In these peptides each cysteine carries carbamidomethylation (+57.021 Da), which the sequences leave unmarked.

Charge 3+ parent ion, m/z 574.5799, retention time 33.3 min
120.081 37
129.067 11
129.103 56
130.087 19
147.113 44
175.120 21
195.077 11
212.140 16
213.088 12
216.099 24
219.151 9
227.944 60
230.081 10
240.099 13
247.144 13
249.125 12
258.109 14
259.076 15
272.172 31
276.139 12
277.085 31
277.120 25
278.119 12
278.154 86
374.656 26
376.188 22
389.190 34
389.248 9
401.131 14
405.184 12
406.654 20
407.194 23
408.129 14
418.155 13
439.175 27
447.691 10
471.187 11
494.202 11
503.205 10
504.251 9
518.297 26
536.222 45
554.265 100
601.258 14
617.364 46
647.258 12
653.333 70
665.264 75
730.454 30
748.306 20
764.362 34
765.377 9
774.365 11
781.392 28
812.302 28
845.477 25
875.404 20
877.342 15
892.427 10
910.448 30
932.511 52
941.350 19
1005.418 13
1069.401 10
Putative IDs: {"KM[+15.9949]EMEM[+15.9949]EQVFEMK": "98%"}
Modified residues: oxidation on M2 and oxidation on M6
Monoisotopic mass: 1720.7180 Da
Residues whose order the peaks leave open: K1-M2
Fragment ions: 147.11 (y1 +K), 278.15 (y2 +M), 407.19 (y3 +E), 554.27 (y4 +F), 653.33 (y5 +V), 781.39 (y6 +Q), 276.14 (b2 +KM[+15.9949]), 405.18 (b3 +E), 536.22 (b4 +M), 665.26 (b5 +E), 812.30 (b6 +M[+15.9949]), 406.65 (b6++), 941.35 (b7 +E), 1069.40 (b8 +Q), 129.10 (y1-H2O), 130.09 (y1-NH3), 389.19 (y3-H2O), 764.36 (y6-NH3), 892.43 (y7-H2O), 212.14 (b2-CH4SO), 647.26 (b5-H2O), 748.31 (b6-CH4SO), 877.34 (b7-CH4SO), 219.15 (VF-CO internal), 240.10 (EQ-H2O internal), 247.14 (VF internal), 249.13 (FE-CO internal), 258.11 (EQ internal), 259.08 (M[+15.9949]E-H2O internal), 277.09 (M[+15.9949]E internal), 277.12 (FE internal), 376.19 (VFE internal), 408.13 (M[+15.9949]EM internal), 120.08 (imm(F))

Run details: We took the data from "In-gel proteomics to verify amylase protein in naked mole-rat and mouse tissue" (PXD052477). Organisms in this study: Mus musculus and Heterocephalus glaber. Sample details: extract: in-gel tryptic digest. The protease here was trypsin. Note that the data were acquired on Orbitrap Exploris 480 with HCD fragmentation.